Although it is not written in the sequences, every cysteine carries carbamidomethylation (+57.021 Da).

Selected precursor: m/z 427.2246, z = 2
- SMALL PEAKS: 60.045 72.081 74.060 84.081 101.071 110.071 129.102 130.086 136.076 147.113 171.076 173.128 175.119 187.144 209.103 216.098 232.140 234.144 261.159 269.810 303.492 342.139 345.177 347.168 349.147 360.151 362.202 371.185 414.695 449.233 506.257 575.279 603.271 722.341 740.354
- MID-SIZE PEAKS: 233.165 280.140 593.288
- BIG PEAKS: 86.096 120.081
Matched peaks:
immonium L/I	86.096
immonium F	120.081
a2	233.165
y6	593.288
immonium K-NH3	84.081
y7	740.354
b2	261.159
y2	234.144
y1-H2O	129.102
y5	506.257
y1	147.113
immonium S	60.045
y6-H2O	575.279
y7-H2O	722.341
y4	449.233
y3-NH3	345.177
immonium Q	101.071
b6-NH3	603.271
internal-SGSQ	360.151
internal-SQ	216.098
y1-NH3	130.086
y3	362.202
Ranked matches: {"LFSGSQSK": "99%"}
Calculated mass: 852.4341 Da | Mass error: +0.6 ppm | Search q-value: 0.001 | Stretches of unproven order: none

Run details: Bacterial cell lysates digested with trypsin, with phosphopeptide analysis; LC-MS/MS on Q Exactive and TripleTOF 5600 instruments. Recorded for this sample: organism: Helicobacter pylori. Digestion was done with trypsin.